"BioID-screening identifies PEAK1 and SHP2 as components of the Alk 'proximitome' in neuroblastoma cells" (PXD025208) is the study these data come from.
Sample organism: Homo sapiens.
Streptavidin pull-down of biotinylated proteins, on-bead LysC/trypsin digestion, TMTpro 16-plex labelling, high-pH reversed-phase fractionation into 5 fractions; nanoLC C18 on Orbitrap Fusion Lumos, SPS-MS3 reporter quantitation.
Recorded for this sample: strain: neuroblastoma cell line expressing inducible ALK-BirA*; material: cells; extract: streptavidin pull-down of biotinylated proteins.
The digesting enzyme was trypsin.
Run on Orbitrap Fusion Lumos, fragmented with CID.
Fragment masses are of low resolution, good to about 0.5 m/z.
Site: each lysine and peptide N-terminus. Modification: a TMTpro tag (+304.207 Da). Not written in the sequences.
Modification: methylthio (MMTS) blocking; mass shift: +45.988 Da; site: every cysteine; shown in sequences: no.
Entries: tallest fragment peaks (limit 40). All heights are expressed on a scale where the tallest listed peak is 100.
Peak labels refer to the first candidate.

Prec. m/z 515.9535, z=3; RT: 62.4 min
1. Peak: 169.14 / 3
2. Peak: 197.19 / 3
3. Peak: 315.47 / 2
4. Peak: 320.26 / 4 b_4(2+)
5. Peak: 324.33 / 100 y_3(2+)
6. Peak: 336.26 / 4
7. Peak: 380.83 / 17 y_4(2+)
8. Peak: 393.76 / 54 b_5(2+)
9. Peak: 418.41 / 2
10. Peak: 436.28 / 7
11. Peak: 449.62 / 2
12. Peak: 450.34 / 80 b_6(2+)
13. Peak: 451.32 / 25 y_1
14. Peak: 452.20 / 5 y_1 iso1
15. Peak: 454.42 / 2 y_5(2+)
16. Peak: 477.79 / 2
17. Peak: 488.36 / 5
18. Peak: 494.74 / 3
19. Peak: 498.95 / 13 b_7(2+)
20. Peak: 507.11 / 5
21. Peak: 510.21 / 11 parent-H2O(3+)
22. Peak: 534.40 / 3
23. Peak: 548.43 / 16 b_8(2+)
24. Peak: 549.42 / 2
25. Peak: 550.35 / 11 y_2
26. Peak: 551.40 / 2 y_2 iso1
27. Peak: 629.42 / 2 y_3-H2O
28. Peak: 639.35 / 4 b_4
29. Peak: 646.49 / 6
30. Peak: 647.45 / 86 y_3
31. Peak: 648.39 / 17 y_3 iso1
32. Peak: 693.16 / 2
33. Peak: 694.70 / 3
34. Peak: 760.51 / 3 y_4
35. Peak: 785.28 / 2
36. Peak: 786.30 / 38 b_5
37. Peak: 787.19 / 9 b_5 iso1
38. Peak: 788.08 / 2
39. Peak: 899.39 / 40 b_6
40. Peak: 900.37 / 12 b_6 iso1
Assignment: GGCAM[Oxidation]LPVK (confident)
Theoretical neutral mass: 1544.8374 Da; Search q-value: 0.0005; From protein: ALK tyrosine kinase receptor (ALK, Q9UM73); Residues whose order the peaks leave open: G1-A4